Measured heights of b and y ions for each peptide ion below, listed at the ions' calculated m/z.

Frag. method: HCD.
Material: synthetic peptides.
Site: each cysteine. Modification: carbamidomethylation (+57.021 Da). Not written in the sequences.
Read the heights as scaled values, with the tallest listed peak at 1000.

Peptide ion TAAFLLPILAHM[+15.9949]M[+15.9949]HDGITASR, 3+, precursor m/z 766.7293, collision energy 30
#1 (173.092, 263) [b2]
#2 (175.119, 36) [y1]
#3 (244.129, 292) [b3]
#4 (262.151, 13) [y2]
#5 (333.188, 27) [y3]
#6 (391.198, 166) [b4]
#7 (434.236, 34) [y4]
#8 (504.282, 167) [b5]
#9 (547.320, 7) [y5]
#10 (575.753, 18) [y10++]
#11 (604.341, 118) [y6]
#12 (617.366, 47) [b6]
#13 (644.282, 58) [y11++]
#14 (679.801, 80) [y12++]
#15 (719.368, 31) [y7]
#16 (736.343, 89) [y13++]
#17 (792.885, 33) [y14++]
#18 (841.411, 1000) [y15++]
#19 (856.427, 34) [y8]
#20 (897.953, 315) [y16++]
#21 (954.495, 191) [y17++]
#22 (1003.463, 15) [y9]
#23 (1028.029, 81) [y18++]
#24 (1062.534, 15) [b20++]
#25 (1063.548, 80) [y19++]
#26 (1150.498, 22) [y10]
#27 (1287.557, 23) [y11]
#28 (1358.594, 26) [y12]

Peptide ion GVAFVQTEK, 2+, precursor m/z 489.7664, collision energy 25
#1 (147.113, 32) [y1]
#2 (157.097, 467) [b2]
#3 (228.134, 246) [b3]
#4 (276.155, 16) [y2]
#5 (302.669, 13) [y5++]
#6 (375.203, 58) [b4]
#7 (376.203, 67) [y6++]
#8 (377.203, 78) [y3]
#9 (411.721, 138) [y7++]
#10 (461.256, 11) [y8++]
#11 (474.271, 14) [b5]
#12 (505.262, 142) [y4]
#13 (602.330, 3) [b6]
#14 (604.330, 453) [y5]
#15 (751.398, 501) [y6]
#16 (822.436, 1000) [y7]
#17 (832.420, 17) [b8]

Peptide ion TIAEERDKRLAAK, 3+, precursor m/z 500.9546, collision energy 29
#1 (147.113, 36) [y1]
#2 (215.139, 129) [b2]
#3 (218.150, 6) [y2]
#4 (279.690, 5) [y5++]
#5 (286.176, 8) [b3]
#6 (343.737, 643) [y6++]
#7 (401.251, 3) [y7++]
#8 (402.271, 3) [y4]
#9 (415.219, 2) [b4]
#10 (479.301, 25) [y8++]
#11 (543.823, 53) [y9++]
#12 (550.296, 3) [b9++]
#13 (558.372, 14) [y5]
#14 (608.344, 44) [y10++]
#15 (642.357, 10) [b11++]
#16 (643.862, 1000) [y11++]
#17 (677.875, 69) [b12++]
#18 (700.404, 57) [y12++]
#19 (815.389, 157) [b7]

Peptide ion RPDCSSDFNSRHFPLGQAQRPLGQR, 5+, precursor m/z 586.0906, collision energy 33
#1 (175.119, 129) [y1]
#2 (254.161, 78) [b2]
#3 (369.188, 112) [b3]
#4 (427.751, 51) [y7++]
#5 (440.921, 416) [y12+++]
#6 (463.270, 64) [y8++]
#7 (487.209, 76) [b12+++]
#8 (527.299, 93) [y9++]
#9 (529.219, 84) [b4]
#10 (536.232, 116) [b13+++]
#11 (555.810, 978) [y10++]
#12 (570.336, 59) [y5]
#13 (612.352, 521) [y11++]
#14 (616.251, 51) [b5]
#15 (616.675, 139) [y16+++]
#16 (654.689, 267) [y17+++]
#17 (660.878, 1000) [y12++]
#18 (661.781, 205) [b11++]
#19 (703.712, 192) [y18+++]
#20 (730.310, 616) [b12++]
#21 (742.054, 211) [y19+++]
#22 (771.065, 92) [y20+++]
#23 (800.076, 57) [y21+++]
#24 (803.844, 358) [b13++]
#25 (818.310, 211) [b7]

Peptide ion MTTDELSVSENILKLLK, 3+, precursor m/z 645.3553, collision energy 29
#1 (147.113, 177) [y1]
#2 (233.095, 265) [b2]
#3 (260.197, 147) [y2]
#4 (373.281, 133) [y3]
#5 (501.376, 105) [y4]
#6 (578.869, 59) [y10++]
#7 (614.460, 94) [y5]
#8 (622.385, 149) [y11++]
#9 (678.927, 109) [y12++]
#10 (743.448, 236) [y13++]
#11 (800.961, 213) [y14++]
#12 (851.485, 1000) [y15++]
#13 (902.009, 562) [y16++]
#14 (1057.662, 287) [y9]
#15 (1156.730, 78) [y10]
#16 (1243.762, 131) [y11]

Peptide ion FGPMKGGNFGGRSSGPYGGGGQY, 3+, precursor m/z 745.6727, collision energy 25
#1 (182.081, 627) [y1]
#2 (310.140, 84) [y2]
#3 (538.226, 126) [y6]
#4 (647.311, 79) [b13++]
#5 (690.828, 203) [b14++]
#6 (719.338, 551) [b15++]
#7 (767.865, 76) [b16++]
#8 (849.396, 1000) [b17++]
#9 (877.907, 417) [b18++]
#10 (906.418, 464) [b19++]
#11 (934.928, 669) [b20++]
#12 (963.439, 779) [b21++]
#13 (1027.469, 929) [b22++]
#14 (1044.471, 83) [y22++]

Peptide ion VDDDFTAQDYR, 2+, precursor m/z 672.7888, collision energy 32
#1 (175.119, 135) [y1]
#2 (215.103, 399) [b2]
#3 (330.130, 172) [b3]
#4 (338.182, 883) [y2]
#5 (445.157, 219) [b4]
#6 (450.714, 9) [y7++]
#7 (453.209, 179) [y3]
#8 (581.268, 286) [y4]
#9 (592.225, 28) [b5]
#10 (652.305, 681) [y5]
#11 (693.273, 13) [b6]
#12 (753.353, 1000) [y6]
#13 (764.310, 8) [b7]
#14 (900.421, 465) [y7]
#15 (1015.448, 240) [y8]
#16 (1130.475, 409) [y9]
#17 (1245.502, 325) [y10]

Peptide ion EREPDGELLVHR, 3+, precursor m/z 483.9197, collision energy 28
#1 (156.593, 30) [y2++]
#2 (175.119, 168) [y1]
#3 (206.127, 111) [y3++]
#4 (262.669, 185) [y4++]
#5 (286.151, 17) [b2]
#6 (312.178, 337) [y2]
#7 (319.211, 224) [y5++]
#8 (383.732, 17) [y6++]
#9 (407.172, 143) [b7++]
#10 (411.246, 1000) [y3]
#11 (412.243, 248) [y7++]
#12 (415.194, 79) [b3]
#13 (463.714, 103) [b8++]
#14 (520.256, 38) [b9++]
#15 (524.330, 889) [y4]
#16 (627.273, 194) [b5]
#17 (637.414, 331) [y5]
#18 (684.295, 261) [b6]
#19 (766.457, 17) [y6]
#20 (813.337, 932) [b7]
#21 (823.478, 16) [y7]
#22 (926.421, 502) [b8]
#23 (1039.505, 94) [b9]
#24 (1138.574, 48) [b10]

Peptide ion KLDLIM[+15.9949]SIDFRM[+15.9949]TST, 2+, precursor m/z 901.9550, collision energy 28
#1 (242.186, 225) [b2]
#2 (357.213, 569) [b3]
#3 (470.297, 321) [b4]
#4 (583.381, 734) [b5]
#5 (611.282, 269) [y5]
#6 (730.417, 199) [b6]
#7 (758.350, 1000) [y6]
#8 (798.910, 237) [b13++]
#9 (842.426, 372) [b14++]
#10 (873.377, 478) [y7]
#11 (930.533, 219) [b8]
#12 (1045.560, 676) [b9]
#13 (1073.493, 377) [y9]
#14 (1220.529, 754) [y10]
#15 (1333.613, 226) [y11]
#16 (1561.724, 173) [y13]

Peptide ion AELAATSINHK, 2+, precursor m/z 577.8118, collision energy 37
#1 (147.113, 312) [y1]
#2 (201.087, 1000) [b2]
#3 (284.172, 211) [y2]
#4 (314.171, 366) [b3]
#5 (350.193, 125) [y6++]
#6 (398.215, 222) [y3]
#7 (598.331, 209) [y5]
#8 (699.378, 297) [y6]
#9 (770.416, 396) [y7]
#10 (841.453, 432) [y8]